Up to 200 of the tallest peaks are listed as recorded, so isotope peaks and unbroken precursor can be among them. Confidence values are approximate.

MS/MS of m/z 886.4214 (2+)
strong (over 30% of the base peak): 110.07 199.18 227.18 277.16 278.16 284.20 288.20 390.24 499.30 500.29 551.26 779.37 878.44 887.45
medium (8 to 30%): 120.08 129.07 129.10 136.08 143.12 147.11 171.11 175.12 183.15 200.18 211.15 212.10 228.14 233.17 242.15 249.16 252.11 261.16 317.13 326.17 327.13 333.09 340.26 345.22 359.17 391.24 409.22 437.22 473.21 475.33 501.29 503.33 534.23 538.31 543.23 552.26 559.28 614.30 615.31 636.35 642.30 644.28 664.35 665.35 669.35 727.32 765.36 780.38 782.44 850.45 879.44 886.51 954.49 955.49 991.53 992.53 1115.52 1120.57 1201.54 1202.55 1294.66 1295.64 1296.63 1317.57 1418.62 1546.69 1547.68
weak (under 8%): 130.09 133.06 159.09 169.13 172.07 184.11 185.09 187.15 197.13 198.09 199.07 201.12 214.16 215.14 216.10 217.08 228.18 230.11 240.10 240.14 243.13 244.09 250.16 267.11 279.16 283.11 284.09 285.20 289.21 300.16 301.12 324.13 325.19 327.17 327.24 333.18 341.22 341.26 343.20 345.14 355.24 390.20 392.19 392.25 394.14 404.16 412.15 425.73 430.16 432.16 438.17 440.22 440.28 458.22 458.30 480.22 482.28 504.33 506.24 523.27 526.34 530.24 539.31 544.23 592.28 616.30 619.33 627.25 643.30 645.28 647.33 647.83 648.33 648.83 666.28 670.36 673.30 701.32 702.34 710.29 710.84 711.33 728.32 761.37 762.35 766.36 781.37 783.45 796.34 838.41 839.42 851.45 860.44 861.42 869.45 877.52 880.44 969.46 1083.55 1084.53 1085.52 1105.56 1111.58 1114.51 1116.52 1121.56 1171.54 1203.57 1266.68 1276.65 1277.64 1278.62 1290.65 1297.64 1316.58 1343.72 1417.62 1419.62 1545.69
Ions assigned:
- 147.11: y1
- 538.31: y4
- 669.35: y5
- 782.44: y6
- 954.49: y8
- 1114.51: y9
- 1201.54: y10
- 1316.58: y11
- 1417.62: y12
- 1545.69: y14
- 227.18: b2
- 284.20: b3
- 355.24: b4
- 129.10: y1-H2O
- 130.09: y1-NH3
- 592.28: y10-H2O++
- 1085.52: b11-H2O
- 199.18: a2
- 327.24: a4
- 212.10: internal GAT-H2O
- 230.11: internal GAT
- 242.15: internal IGA
- 333.09: internal C[Carbamidomethyl]GD
- 343.20: internal IGAT
- 345.14: internal GATD
- 120.08: F immonium
- 200.18: a2 13C
- 228.18: b2 13C
- 285.20: b3 13C
- 539.31: y4 13C
- 670.36: y5 13C
- 783.45: y6 13C
- 955.49: y8 13C
Best match: IIGATDSC[Carbamidomethyl]GDLMFLMK
Probability correct: 0.90
PTMs: carbamidomethylation on C8 | Molecular formula: C76H126N18O24S3 | Share of listed intensity explained: 21% | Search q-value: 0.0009 | Protein's organism: Homo sapiens | Measured neutral mass: 1770.828 Da | Residues whose order the peaks leave open: G9-D10, F13-M15

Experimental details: The sample under study is from Homo sapiens. Proteins were subjected to digestion with trypsin. Instrument used: Q Exactive. Fragmentation used: HCD.